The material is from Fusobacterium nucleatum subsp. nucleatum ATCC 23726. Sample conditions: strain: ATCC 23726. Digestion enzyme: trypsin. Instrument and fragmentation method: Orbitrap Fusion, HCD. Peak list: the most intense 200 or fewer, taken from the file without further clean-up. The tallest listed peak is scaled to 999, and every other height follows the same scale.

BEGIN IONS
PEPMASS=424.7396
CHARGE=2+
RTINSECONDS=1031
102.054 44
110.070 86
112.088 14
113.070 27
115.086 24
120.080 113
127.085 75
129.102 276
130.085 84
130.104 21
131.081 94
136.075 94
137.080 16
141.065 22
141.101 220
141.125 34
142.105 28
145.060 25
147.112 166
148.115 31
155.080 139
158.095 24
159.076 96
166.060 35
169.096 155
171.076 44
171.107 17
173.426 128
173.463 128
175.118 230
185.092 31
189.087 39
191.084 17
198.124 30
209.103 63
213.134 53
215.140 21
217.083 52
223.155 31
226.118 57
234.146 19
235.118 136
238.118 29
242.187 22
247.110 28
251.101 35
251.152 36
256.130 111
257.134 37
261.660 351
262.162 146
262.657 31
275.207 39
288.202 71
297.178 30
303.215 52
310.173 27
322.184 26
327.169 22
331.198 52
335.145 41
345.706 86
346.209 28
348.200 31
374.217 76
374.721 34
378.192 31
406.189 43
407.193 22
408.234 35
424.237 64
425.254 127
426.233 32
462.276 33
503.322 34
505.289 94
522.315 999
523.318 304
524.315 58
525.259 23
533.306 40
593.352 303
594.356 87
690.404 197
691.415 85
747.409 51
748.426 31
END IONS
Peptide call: TGPAPHIR (99%)
Modified residues: none
Chemical formula: C37H61N13O10
Theoretical neutral mass: 847.4664 Da
Error: -2.1 ppm
Explained intensity: 63%
Cleavages seen: 6 of 7
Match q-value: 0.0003
Taxon: Fusobacterium nucleatum
Precursor neutral mass: 847.465 Da
Fragment matches: imm H 110.070, imm R-NH3 112.088, internal-GP-CO 127.085, a2 131.081, b2-H2O 141.065, internal-PA-CO 141.101, internal-PA-CO isotope 142.105, internal-GP 155.080, y1-NH3 158.095, b2 159.076, internal-PA 169.096, y1 175.118, internal-HI-CO 223.155, internal-GPA 226.118, internal-PH 235.118, b3-H2O 238.118, internal-HI 251.152, b3 256.130, b3 isotope 257.134, y4++ 261.660, y4++ isotope 262.162, y2 288.202, y5++ 297.178, b4 327.169, y6++ 345.706, y6++ isotope 346.209, internal-PHI 348.200, y7++ 374.217, y7++ isotope 374.721, y3-NH3 408.234, y4-NH3 505.289, y4 522.315, y4 isotope 523.318, y5 593.352, y5 isotope 594.356, y6 690.404